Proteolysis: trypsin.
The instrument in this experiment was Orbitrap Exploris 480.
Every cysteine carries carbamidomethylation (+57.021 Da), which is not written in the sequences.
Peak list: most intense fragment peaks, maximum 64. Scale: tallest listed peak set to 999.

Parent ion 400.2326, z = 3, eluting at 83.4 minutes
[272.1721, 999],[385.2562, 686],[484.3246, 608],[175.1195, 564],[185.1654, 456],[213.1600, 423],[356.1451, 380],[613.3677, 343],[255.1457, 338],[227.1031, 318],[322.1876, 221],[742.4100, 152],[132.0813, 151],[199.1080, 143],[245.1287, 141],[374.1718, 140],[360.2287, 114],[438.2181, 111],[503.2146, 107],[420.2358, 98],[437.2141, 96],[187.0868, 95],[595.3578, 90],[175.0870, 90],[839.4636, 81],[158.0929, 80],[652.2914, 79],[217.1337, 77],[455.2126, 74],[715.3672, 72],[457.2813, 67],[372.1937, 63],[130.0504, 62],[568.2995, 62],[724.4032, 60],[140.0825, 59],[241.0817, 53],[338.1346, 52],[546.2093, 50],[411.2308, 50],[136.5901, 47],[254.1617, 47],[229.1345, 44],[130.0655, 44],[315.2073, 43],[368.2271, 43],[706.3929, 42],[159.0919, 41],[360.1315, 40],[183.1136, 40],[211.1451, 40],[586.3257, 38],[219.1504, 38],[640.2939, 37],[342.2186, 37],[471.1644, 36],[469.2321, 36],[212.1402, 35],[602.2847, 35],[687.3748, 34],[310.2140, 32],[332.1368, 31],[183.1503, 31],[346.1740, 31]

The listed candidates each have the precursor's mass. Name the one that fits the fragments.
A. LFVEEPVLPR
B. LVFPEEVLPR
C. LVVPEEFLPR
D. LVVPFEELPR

B
Matched b and y fragment ions: 9 for A, 14 for B, 5 for C and 5 for D.

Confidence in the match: 99%
Peak assignments: 136.5901 (y2++), 158.0929 (y1-NH3), 175.1195 (y1), 183.1503 (int(LP-CO)), 185.1654 (a2), 199.1080 (int(PE-CO)), 211.1451 (int(LP)), 213.1600 (b2), 217.1337 (int(FP-CO)), 227.1031 (int(PE)), 245.1287 (int(FP)), 254.1617 (y2-H2O), 255.1457 (y2-NH3), 272.1721 (y2), 310.2140 (int(VLP)), 338.1346 (int(PEE-H2O)), 342.2186 (b3-H2O), 356.1451 (int(PEE)), 360.2287 (b3), 368.2271 (y3-NH3), 374.1718 (int(FPE)), 385.2562 (y3), 411.2308 (y7-H2O++), 420.2358 (y7++), 455.2126 (int(PEEV)), 457.2813 (b4), 484.3246 (y4), 503.2146 (int(FPEE)), 568.2995 (int(PEEVL)), 586.3257 (b5), 595.3578 (y5-H2O), 613.3677 (y5), 687.3748 (a6), 715.3672 (b6), 724.4032 (y6-H2O), 742.4100 (y6), 839.4636 (y7)